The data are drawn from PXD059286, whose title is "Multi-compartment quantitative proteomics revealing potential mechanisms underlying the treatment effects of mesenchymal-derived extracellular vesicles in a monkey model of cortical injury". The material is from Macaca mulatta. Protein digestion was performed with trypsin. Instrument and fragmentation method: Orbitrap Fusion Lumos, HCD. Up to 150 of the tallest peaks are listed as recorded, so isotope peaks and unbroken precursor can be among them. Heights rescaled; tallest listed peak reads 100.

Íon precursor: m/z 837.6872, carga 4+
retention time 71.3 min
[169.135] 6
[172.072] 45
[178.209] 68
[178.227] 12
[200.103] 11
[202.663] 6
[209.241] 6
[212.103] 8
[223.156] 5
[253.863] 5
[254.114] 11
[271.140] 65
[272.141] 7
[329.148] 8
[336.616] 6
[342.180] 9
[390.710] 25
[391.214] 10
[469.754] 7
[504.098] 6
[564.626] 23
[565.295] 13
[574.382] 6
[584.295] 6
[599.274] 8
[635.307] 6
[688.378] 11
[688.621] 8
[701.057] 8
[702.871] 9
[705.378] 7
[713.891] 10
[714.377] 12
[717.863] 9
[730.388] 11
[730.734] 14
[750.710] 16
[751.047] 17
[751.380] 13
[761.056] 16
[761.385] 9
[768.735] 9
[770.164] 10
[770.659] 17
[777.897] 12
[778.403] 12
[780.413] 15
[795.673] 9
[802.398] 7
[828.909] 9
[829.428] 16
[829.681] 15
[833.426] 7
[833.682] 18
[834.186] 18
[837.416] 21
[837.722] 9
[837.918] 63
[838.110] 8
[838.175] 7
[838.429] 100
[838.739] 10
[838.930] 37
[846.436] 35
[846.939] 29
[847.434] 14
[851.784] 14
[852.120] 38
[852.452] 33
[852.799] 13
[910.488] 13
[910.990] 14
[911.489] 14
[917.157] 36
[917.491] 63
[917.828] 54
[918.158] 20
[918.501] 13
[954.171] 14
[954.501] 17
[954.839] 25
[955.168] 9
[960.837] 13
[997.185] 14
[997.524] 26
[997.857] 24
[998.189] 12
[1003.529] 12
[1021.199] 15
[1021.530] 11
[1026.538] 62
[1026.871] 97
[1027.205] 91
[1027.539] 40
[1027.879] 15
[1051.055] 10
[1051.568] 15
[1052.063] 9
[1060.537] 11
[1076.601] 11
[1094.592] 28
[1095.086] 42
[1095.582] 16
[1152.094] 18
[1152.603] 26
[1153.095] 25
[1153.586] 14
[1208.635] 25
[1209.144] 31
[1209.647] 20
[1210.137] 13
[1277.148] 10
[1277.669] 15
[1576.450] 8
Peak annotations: b2 172.072; internal AQ 200.103; b3-17 254.114; b3 271.140; internal AQE 329.148; b4 342.180; y6^2 390.710; y6^2+i 391.214; y14^3 564.626; b6 599.274; y18^3 701.057; y13^2 777.897; y13^2+i 778.403; y6 780.413; parent-17^4 833.426; parent-17^4+i 833.682; y14^2 846.436; y14^2+i 846.939; y14^2+2i 847.434; y22^3 851.784; y22^3+i 852.120; y22^3+2i 852.452; y15^2 910.488; y15^2+i 910.990; y15^2+2i 911.489; y24^3 917.157; y24^3+i 917.491; y24^3+2i 917.828; y24^3+3i 918.158; y27^3 1026.538; y27^3+i 1026.871; y27^3+2i 1027.205; y27^3+3i 1027.539; y18^2 1051.055; y19^2 1094.592; y19^2+i 1095.086; y19^2+2i 1095.582; y20^2 1152.094; y20^2+i 1152.603; y20^2+2i 1153.095; y21^2 1208.635; y21^2+i 1209.144; y21^2+2i 1209.647; y22^2 1277.148
Match: NGVAQEPVHLDSPAIKHQFLLTGDTQGRYR
Posterior probability: 0.90
Other contenders: none close
Intensity explained: 54% | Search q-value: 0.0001 | Precursor neutral mass: 3346.720 Da | Order not fixed by the main ion series: N1-G2, Q5-E6, P7-V8, P13-I15, Q18-D24, T25-R30